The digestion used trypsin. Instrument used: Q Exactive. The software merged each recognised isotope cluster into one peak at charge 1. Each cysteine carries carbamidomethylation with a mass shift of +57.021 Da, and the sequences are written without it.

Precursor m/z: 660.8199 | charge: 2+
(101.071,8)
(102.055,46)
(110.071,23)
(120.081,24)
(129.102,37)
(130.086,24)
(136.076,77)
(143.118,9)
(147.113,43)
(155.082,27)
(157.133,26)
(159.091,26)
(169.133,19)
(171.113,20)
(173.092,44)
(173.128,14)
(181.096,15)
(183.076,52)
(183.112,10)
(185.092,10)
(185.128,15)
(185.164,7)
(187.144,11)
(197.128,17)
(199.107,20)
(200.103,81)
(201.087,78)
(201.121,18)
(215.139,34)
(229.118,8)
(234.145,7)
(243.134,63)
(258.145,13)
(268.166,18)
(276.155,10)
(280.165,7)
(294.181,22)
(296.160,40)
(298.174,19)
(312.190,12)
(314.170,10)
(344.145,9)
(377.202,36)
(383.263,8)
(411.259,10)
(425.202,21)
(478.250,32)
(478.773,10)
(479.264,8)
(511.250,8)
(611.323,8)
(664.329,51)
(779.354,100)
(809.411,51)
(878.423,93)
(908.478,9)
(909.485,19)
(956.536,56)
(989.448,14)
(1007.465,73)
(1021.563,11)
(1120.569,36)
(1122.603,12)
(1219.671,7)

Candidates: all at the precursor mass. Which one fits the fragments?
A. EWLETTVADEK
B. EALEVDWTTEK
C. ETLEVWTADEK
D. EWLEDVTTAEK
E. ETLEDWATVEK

EALEVDWTTEK, labeled B.

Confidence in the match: confident
Assigned peaks:
| m/z | ion |
|---|---|
| 102.055 | a1 |
| 129.102 | y1-H2O |
| 130.086 | y1-NH3 |
| 147.113 | y1 |
| 157.133 | internal AL-CO |
| 159.091 | Imm-W |
| 173.092 | a2 |
| 183.076 | b2-H2O |
| 185.128 | internal AL |
| 201.087 | b2 |
| 201.121 | internal EV-CO |
| 215.139 | internal LE-CO |
| 229.118 | internal EV |
| 243.134 | internal LE |
| 258.145 | y2-H2O |
| 276.155 | y2 |
| 296.160 | b3-H2O |
| 314.170 | b3 |
| 344.145 | internal EVD |
| 377.202 | y3 |
| 425.202 | b4-H2O |
| 478.250 | y4 |
| 664.329 | y5 |
| 779.354 | y6 |
| 878.423 | y7 |
| 989.448 | y8-H2O |
| 1007.465 | y8 |